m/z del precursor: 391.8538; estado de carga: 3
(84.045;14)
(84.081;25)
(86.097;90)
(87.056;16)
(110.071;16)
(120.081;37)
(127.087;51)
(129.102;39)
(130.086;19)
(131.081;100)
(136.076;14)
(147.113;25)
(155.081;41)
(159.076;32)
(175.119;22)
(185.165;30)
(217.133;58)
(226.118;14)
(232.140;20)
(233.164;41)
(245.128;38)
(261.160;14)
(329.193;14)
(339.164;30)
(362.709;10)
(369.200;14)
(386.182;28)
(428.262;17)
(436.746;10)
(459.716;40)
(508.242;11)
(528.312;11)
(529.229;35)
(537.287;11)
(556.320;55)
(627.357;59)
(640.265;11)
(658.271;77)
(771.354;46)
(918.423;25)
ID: SAPFIEC[Carbamidomethyl]HGR (0.65); ASPFLEC[Carbamidomethyl]HGR (0.25)
More than one sequence is compatible with the scan.
Measured neutral mass: 1172.540 Da
Fragment annotation under the best match:
y1: 175.12
y2: 232.14
y3: 369.20
y4: 529.23
y5: 658.27
y6: 771.35
y6^2: 386.18
y7: 918.42
y7^2: 459.72
y8^2: 508.24
y8^3: 339.16
b2: 159.08
y5-H2O: 640.27
a2: 131.08
internal PF-CO: 217.13
internal FI-CO: 233.16
internal PF: 245.13
internal FI: 261.16
immonium E-H2O: 84.05
immonium L/I: 86.10
immonium H: 110.07
immonium F: 120.08

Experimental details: The analysed material came from Homo sapiens. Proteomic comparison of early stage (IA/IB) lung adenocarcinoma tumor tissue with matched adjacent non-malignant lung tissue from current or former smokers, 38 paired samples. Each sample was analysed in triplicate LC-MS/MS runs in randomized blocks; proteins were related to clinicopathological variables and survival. The sample: material: lung tissue; clinical group: adjacent non-malignant lung tissue; method: nanoLC-MS/MS, Q Exactive Plus, data-dependent, label-free. Digestion of the proteins employed trypsin. Which fragmentation method? HCD.